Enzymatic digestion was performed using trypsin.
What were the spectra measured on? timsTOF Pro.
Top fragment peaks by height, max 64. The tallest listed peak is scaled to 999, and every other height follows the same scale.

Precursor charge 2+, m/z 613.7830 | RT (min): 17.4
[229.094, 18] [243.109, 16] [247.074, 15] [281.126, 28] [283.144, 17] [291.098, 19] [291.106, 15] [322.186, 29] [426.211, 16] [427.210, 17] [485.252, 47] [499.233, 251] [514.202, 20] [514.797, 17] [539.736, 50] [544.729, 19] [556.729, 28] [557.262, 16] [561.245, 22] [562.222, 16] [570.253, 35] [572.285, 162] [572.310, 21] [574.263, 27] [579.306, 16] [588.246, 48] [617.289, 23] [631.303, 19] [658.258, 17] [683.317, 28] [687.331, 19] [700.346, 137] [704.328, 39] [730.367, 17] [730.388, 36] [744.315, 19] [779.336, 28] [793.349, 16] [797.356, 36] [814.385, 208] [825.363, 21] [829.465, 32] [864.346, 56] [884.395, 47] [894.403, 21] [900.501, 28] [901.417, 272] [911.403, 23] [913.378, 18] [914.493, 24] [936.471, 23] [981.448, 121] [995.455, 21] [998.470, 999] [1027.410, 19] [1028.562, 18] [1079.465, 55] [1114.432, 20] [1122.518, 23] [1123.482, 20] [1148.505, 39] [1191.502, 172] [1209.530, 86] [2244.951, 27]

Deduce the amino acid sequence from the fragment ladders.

The 2+ precursor at m/z 613.7830 corresponds to a neutral mass of 1225.551 Da.

y-ion series, C-terminus onward, starting at 19.018 (water plus a proton):
y2 322.186: +303.168 = a gap, perhaps F + R
y3 485.252: +163.066 = Y
y4 572.285: +87.033 = S
y5 700.346: +128.061 = Q
y6 814.385: +114.039 = N
y7 901.417: +87.032 = S
y8 998.470: +97.053 = P
Subtract the last y ion from the whole peptide (MH+): 228.09 = a gap, perhaps M + P, or N + N

Reading, N- to C-terminus: [228.09]PSNQSY[303.168] (unresolved stretches are given as masses).

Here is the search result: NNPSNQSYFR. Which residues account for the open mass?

Gap 228.09 -> NN (228.086)
Gap 303.168 -> FR (303.170)
Peptide mass: 1225.548 Da (calculated).

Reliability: 0.99
What each peak is: 322.186 y2, 485.252 y3, 572.285 y4, 700.346 y5, 814.385 y6, 901.417 y7, 998.470 y8, 229.094 b2, 683.317 y5-NH3, 797.356 y6-NH3, 884.395 y7-NH3, 981.448 y8-NH3, 243.109 int. NQ